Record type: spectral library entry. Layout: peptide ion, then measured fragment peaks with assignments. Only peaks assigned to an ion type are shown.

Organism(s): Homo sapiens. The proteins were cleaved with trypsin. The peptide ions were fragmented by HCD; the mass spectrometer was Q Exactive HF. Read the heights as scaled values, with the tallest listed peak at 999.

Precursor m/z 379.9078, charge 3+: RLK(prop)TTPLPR
86.097	232	Imm-L/I
112.088	34	Imm-R-NH3
127.087	253	b(2)-NH3++
175.120	216	y(1)+
183.149	122	internal-PL-CO
211.145	55	internal-PL
227.661	135	b(3)++
241.658	198	y(4)++
242.198	27	a(2)+
255.146	196	y(2)-NH3+
269.179	110	b(4)-H2O++
270.193	78	b(2)+
272.172	380	y(2)+
319.704	282	b(5)-H2O++
385.257	115	y(3)+
426.319	90	a(3)+
454.315	272	b(3)+
482.309	999	y(4)+
527.365	62	a(4)+
537.352	122	b(4)-H2O+
555.361	104	b(4)+
565.352	28	y(5)-H2O+
583.360	48	y(5)+
628.416	53	a(5)+
638.395	34	b(5)-H2O+
656.407	67	b(5)+
Est. probability: 90%

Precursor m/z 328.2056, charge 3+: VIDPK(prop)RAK
70.066	363	Imm-P
72.082	999	Imm-V
74.061	62	y(1)++
84.082	333	Imm-K-NH3
86.097	616	Imm-L/I
112.088	39	Imm-R-NH3
129.103	210	y(1)-H2O+
130.087	46	y(1)-NH3+
147.113	80	y(1)+
185.165	275	a(2)+
201.124	101	y(2)-NH3+
213.160	59	b(2)+
319.705	94	y(5)-NH3++
374.255	46	y(3)+
385.730	215	y(6)++
442.275	84	y(7)++
558.375	85	y(4)+
655.426	315	y(5)+
770.457	34	y(6)+
Est. probability: 90%